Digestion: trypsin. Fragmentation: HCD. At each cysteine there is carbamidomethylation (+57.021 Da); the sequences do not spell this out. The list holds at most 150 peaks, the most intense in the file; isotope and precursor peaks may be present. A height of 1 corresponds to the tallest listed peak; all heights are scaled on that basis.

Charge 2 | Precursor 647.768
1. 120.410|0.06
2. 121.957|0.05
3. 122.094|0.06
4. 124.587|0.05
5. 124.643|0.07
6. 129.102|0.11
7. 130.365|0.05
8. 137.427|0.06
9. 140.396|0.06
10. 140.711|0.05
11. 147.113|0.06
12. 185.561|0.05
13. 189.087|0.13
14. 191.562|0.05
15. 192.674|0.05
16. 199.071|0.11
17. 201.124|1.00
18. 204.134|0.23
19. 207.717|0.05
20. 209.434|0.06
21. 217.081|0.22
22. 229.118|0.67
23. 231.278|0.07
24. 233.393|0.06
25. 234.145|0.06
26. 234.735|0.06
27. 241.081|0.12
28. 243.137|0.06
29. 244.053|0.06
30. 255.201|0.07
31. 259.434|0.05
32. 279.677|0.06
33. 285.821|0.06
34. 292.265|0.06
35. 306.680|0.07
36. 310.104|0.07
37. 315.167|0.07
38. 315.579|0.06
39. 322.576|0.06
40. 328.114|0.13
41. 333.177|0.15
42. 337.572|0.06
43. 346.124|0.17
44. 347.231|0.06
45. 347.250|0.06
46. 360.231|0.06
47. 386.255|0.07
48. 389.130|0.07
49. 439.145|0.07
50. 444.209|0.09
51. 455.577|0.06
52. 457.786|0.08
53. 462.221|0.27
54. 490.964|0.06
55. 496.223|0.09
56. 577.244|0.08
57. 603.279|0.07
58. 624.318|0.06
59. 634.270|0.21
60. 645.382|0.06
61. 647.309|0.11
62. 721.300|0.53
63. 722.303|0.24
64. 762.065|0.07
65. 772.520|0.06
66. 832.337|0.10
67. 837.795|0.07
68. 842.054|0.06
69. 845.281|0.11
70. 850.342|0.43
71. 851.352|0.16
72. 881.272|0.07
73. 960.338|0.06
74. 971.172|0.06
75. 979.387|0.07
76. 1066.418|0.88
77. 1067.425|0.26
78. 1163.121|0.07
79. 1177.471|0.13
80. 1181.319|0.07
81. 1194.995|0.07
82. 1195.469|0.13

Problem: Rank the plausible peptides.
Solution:
  VESEESGDEEGK (prob. 99%)

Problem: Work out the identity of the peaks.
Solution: {"201.124": "a2", "1066.418": "y10", "229.118": "b2", "721.300": "y7", "850.342": "y8", "462.221": "y4", "1067.425": "y10 iso1", "722.303": "y7 iso1", "204.134": "y2", "217.081": "ES internal", "634.270": "y6", "346.124": "ESE internal", "851.352": "y8 iso1", "333.177": "y3", "328.114": "ESE-H2O internal", "189.087": "ES-CO internal", "1195.469": "y11", "129.102": "y1-H2O", "199.071": "ES-H2O internal", "832.337": "y8-H2O", "444.209": "y4-H2O", "577.244": "y5", "389.130": "ESGD internal", "979.387": "y9", "315.167": "y3-H2O", "147.113": "y1"}

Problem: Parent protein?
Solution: Protein phosphatase 1 regulatory subunit 7 (PPP1R7, Q15435), residues 22 to 33.

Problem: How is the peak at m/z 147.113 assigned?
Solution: m/z 147.113 = y1; the last residue (K), charge 1+.

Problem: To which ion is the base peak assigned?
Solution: m/z 201.124 is due to a2, that is, the first 2 residues (VE), charge 1+, minus CO.

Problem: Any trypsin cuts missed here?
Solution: There are none.